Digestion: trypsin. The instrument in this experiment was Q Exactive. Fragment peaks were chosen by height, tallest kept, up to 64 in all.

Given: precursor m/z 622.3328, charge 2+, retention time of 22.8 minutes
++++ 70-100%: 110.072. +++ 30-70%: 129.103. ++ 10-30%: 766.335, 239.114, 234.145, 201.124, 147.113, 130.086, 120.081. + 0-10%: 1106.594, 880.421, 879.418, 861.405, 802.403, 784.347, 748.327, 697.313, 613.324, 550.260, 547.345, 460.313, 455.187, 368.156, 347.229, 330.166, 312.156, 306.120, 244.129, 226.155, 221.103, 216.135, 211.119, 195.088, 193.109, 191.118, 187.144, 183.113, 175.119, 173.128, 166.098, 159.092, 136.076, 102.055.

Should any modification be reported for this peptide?
Nope.

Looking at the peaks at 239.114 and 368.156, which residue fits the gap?
Subtraction gives 129.042, which matches the residue mass of glutamate (E) (129.043).

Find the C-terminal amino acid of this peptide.
Lysine [K].

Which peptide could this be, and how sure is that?
HTESLESLLSK
P(correct): 99%

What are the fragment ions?
110.072 = imm H, 129.103 = y1-H2O, 234.145 = y2, 147.113 = y1, 239.114 = b2, 130.086 = y1-NH3, 201.124 = int(SL), 766.335 = b7-H2O, 347.229 = y3, 784.347 = b7, 216.135 = y2-H2O, 312.156 = int(ESL-H2O), 697.313 = b6, 173.128 = int(SL-CO), 880.421 = b8-H2O iso1, 1106.594 = y10, 879.418 = b8-H2O, 211.119 = a2, 183.113 = int(SL-H2O), 550.260 = b5-H2O, 330.166 = int(ESL), 102.055 = imm E, 221.103 = b2-H2O, 460.313 = y4, 613.324 = prec-H2O 2+, 455.187 = b4, 368.156 = b3, 547.345 = y5

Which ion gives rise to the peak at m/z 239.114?
It is b2 at m/z 239.114: the first 2 residues (HT), charge 1+.